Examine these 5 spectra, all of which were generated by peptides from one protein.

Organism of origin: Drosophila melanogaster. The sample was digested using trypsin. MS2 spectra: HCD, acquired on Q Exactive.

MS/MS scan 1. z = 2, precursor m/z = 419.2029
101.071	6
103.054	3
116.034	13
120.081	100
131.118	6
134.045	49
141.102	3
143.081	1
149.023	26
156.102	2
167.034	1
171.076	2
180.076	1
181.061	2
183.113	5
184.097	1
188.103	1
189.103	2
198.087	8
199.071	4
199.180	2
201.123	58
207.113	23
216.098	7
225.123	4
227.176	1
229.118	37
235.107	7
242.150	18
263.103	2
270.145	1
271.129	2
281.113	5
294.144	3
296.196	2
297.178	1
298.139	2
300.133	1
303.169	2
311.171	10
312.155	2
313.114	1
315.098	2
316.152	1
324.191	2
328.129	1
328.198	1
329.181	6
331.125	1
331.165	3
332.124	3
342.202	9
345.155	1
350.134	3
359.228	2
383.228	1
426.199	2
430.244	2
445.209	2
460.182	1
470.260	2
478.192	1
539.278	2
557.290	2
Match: DLLQSFD - secure
Fragment ions: 101.071 -> immonium Q | 116.034 -> y1-H2O | 120.081 -> immonium F | 134.045 -> y1 | 188.103 -> int(QS-CO) | 198.087 -> int(QS-H2O) | 199.180 -> int(LL-CO) | 201.123 -> a2 | 207.113 -> int(SF-CO) | 216.098 -> int(QS) | 227.176 -> int(LL) | 229.118 -> b2 | 235.107 -> int(SF) | 242.150 -> int(LQ) | 263.103 -> y2-H2O | 281.113 -> y2 | 311.171 -> int(LQS-H2O) | 324.191 -> b3-H2O | 329.181 -> int(LQS) | 342.202 -> b3 | 350.134 -> y3-H2O | 470.260 -> b4 | 478.192 -> y4-H2O | 539.278 -> b5-H2O | 557.290 -> b5

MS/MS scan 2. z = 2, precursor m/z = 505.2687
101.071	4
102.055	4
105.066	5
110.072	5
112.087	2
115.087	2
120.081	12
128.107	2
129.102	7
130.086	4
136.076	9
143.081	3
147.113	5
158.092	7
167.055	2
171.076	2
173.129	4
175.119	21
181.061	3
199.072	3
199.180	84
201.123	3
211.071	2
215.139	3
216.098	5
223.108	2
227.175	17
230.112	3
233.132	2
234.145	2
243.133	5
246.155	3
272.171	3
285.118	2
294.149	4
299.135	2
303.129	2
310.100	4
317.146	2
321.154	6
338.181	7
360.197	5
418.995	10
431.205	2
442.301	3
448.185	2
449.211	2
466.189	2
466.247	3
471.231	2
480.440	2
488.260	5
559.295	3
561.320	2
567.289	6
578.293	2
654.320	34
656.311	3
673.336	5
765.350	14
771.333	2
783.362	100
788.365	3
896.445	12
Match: LIESTQYR - secure
Fragment ions: 101.071 -> immonium Q | 102.055 -> immonium E | 112.087 -> immonium R-NH3 | 136.076 -> immonium Y | 158.092 -> y1-NH3 | 175.119 -> y1 | 199.180 -> a2 | 215.139 -> int(IE-CO) | 227.175 -> b2 | 230.112 -> int(TQ) | 243.133 -> int(IE) | 299.135 -> int(STQ-H2O) | 317.146 -> int(STQ) | 321.154 -> y2-NH3 | 338.181 -> y2 | 449.211 -> y3-NH3 | 567.289 -> y4 | 654.320 -> y5 | 765.350 -> y6-H2O | 783.362 -> y6 | 896.445 -> y7

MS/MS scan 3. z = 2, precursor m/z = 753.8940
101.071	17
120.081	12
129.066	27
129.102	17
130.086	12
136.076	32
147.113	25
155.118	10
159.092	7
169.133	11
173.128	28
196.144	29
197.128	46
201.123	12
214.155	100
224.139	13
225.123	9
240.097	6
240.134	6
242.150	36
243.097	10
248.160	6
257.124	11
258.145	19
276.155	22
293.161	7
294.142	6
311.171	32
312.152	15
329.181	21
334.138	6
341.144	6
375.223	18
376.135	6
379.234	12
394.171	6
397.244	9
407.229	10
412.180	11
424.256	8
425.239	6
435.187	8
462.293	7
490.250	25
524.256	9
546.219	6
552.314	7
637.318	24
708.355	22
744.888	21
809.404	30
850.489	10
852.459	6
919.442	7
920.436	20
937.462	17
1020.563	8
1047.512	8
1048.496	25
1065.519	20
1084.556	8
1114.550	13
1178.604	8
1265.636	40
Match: QISIQQTAFDVEK - secure
Fragment ions: 101.071 -> a1 | 120.081 -> immonium F | 129.102 -> y1-H2O | 130.086 -> y1-NH3 | 147.113 -> y1 | 173.128 -> int(IS-CO) | 201.123 -> int(IS) | 214.155 -> a2 | 224.139 -> b2-H2O | 225.123 -> b2-NH3 | 242.150 -> b2 | 257.124 -> int(QQ) | 258.145 -> y2-H2O | 276.155 -> y2 | 311.171 -> b3-H2O | 312.152 -> b3-NH3 | 329.181 -> b3 | 334.138 -> int(AFD) | 375.223 -> y3 | 424.256 -> b4-H2O | 425.239 -> b4-NH3 | 435.187 -> int(TAFD) | 490.250 -> y4 | 524.256 -> y9-H2O++ | 552.314 -> b5-H2O | 637.318 -> y5 | 708.355 -> y6 | 744.888 -> precursor-H2O++ | 809.404 -> y7 | 852.459 -> b8-H2O | 919.442 -> y8-H2O | 920.436 -> y8-NH3 | 937.462 -> y8 | 1047.512 -> y9-H2O | 1048.496 -> y9-NH3 | 1065.519 -> y9 | 1114.550 -> b10-H2O | 1178.604 -> y10 | 1265.636 -> y11

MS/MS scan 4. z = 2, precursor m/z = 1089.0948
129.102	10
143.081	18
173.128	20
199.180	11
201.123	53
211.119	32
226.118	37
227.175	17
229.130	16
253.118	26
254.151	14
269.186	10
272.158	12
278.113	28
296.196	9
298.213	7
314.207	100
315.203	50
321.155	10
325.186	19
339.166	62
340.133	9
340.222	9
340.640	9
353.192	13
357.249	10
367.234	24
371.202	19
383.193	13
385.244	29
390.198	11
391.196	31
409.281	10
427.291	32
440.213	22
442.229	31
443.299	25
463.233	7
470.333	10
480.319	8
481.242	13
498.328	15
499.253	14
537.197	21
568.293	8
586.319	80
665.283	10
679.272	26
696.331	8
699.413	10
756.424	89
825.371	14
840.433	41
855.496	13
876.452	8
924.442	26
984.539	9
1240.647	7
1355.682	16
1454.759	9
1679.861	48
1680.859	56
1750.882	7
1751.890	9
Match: SLILAPQVDQQEVPTDKPAK - secure
Fragment ions: 129.102 -> y1-H2O | 173.128 -> a2 | 201.123 -> b2 | 296.196 -> b3-H2O | 298.213 -> int(ILA) | 314.207 -> b3 | 315.203 -> y3 | 325.186 -> int(PQV) | 409.281 -> b4-H2O | 427.291 -> b4 | 440.213 -> int(PQVD) | 442.229 -> int(PTDK) | 443.299 -> y4 | 470.333 -> a5 | 480.319 -> b5-H2O | 498.328 -> b5 | 696.331 -> int(PQVDQQ) | 756.424 -> y7 | 840.433 -> y15++ | 855.496 -> y8 | 984.539 -> y9 | 1240.647 -> y11 | 1355.682 -> y12 | 1454.759 -> y13 | 1679.861 -> y15 | 1680.859 -> y15 iso1 | 1750.882 -> y16 | 1751.890 -> y16 iso1

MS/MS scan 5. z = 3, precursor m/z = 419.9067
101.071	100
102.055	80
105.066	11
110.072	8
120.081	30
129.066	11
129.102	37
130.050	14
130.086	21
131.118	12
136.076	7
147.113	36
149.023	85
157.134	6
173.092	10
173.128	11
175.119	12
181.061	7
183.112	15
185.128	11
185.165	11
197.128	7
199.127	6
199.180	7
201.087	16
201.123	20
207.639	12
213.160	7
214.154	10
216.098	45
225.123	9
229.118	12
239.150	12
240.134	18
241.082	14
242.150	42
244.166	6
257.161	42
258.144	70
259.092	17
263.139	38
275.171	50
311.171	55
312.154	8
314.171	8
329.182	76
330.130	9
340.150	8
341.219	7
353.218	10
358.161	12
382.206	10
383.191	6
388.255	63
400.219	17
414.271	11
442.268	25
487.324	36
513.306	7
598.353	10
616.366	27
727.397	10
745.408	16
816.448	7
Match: ISQLAEEVIQK - secure
Fragment ions: 101.071 -> immonium Q | 102.055 -> immonium E | 129.102 -> y1-H2O | 130.086 -> y1-NH3 | 147.113 -> y1 | 157.134 -> int(LA-CO) | 173.092 -> int(AE-CO) | 173.128 -> a2 | 183.112 -> b2-H2O | 185.128 -> int(LA) | 185.165 -> int(VI-CO) | 201.087 -> int(AE) | 201.123 -> b2 | 213.160 -> int(VI) | 214.154 -> int(QL-CO) | 216.098 -> int(SQ) | 229.118 -> int(EV) | 241.082 -> int(EE-H2O) | 242.150 -> int(QL) | 244.166 -> y4++ | 257.161 -> y2-H2O | 258.144 -> y2-NH3 | 259.092 -> int(EE) | 275.171 -> y2 | 311.171 -> b3-H2O | 312.154 -> b3-NH3 | 314.171 -> int(LAE) | 329.182 -> b3 | 330.130 -> int(AEE) | 340.150 -> int(EEV-H2O) | 341.219 -> int(VIQ) | 358.161 -> int(EEV) | 388.255 -> y3 | 400.219 -> int(SQLA) | 414.271 -> a4 | 442.268 -> b4 | 487.324 -> y4 | 513.306 -> b5 | 598.353 -> y5-H2O | 616.366 -> y5 | 727.397 -> y6-H2O | 745.408 -> y6 | 816.448 -> y7

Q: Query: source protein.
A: IP09724p (Dmel\CG15877, Q9W019).

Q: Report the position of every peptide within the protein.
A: SLILAPQVDQQEVPTDKPAK (38-57), QISIQQTAFDVEK (197-209), ISQLAEEVIQK (233-243), LIESTQYR (260-267), DLLQSFD (271-277).

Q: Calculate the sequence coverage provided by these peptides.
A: The protein has 277 residues and they cover 59 of them (21%).